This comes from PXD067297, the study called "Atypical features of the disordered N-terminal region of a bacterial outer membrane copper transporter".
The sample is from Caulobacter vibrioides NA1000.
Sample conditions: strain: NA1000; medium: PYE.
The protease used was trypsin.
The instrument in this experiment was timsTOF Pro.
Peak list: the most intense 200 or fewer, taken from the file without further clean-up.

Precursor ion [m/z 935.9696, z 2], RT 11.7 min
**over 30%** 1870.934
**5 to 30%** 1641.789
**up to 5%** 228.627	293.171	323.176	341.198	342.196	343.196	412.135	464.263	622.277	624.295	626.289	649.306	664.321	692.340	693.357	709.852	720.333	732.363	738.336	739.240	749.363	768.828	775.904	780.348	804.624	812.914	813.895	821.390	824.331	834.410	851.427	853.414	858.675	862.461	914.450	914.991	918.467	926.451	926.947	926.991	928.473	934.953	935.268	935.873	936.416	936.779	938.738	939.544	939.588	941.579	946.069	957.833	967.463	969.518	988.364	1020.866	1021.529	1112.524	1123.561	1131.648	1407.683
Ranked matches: {"TKPHC[+57.0215]NIGTIGHVDHGK": "fairly high"}
Formula: C79H127N27O24S | Precursor error: -1.1 ppm | Share of listed intensity explained: 83% | Backbone bonds with an ion: 10 of 16 | Protein match: Elongation factor Tu (tufA, Q99QM0) | Protein positions: 9-25 | Taxon: Caulobacter vibrioides | Order not fixed by the main ion series: T1-K2, P3-H4, G8-T9, H12-D14, G16-K17
Interpreted peaks:
341.198	y3
464.263	b4
624.295	b5
692.340	y6
720.333	b6-H2O
738.336	b6
749.363	y7
821.390	y15++
834.410	b15++
851.427	b7
862.461	y8
926.947	precursor-H2O++
1407.683	y13
1641.789	y15
1870.934	precursor